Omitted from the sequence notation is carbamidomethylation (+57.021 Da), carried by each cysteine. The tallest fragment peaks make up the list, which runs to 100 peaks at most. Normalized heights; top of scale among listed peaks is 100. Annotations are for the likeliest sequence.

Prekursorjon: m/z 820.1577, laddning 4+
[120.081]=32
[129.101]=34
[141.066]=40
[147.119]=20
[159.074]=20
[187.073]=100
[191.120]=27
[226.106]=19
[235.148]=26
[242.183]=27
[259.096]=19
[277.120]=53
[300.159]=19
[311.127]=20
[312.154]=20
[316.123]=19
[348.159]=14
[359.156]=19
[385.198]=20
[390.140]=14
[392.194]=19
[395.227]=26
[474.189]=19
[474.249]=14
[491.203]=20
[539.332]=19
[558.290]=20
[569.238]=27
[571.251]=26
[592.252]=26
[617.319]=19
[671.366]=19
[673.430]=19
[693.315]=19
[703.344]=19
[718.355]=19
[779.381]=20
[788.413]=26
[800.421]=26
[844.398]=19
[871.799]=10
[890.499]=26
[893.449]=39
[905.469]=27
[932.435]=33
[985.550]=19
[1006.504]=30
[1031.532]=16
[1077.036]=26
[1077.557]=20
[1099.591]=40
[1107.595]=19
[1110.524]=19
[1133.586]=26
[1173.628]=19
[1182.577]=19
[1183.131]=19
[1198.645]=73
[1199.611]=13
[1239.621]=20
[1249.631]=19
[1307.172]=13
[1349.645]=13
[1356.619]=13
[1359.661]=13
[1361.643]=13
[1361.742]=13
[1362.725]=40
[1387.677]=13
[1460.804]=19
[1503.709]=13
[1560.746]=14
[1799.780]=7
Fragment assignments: 120.081 -> immonium F; 129.101 -> y1-H2O; 159.074 -> a2; 187.073 -> b2; 392.194 -> y6-NH3^2+; 395.227 -> y3; 558.290 -> y4; 671.366 -> y5; 718.355 -> y18^3+; 800.421 -> y6; 871.799 -> y22^3+; 985.550 -> y8; 1077.036 -> y18^2+; 1099.591 -> y9; 1133.586 -> y19^2+; 1183.131 -> y20^2+; 1198.645 -> y10; 1239.621 -> b22^2+; 1307.172 -> y22^2+; 1460.804 -> y12
Rank 1: GEAFEMFTVIKSEGYQVYVNGKELYTFK (0.90)
Molecular formula: C153H225N33O45S
Mass error: -1.1 ppm
Bond coverage: 13 of 27
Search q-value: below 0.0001
Observed mass: 3276.602 Da

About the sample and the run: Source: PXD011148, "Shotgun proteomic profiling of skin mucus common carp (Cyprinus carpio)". The sample analysed here came from Cyprinus carpio. Conditions of this sample: material: skin mucus; treatment: Ichthyophthirius multifiliis exposure by cohabitation; time: 1 day post-exposure; group: exposed 1 day. Digestion was done with trypsin. The mass spectrometer used for acquisition was TripleTOF 5600.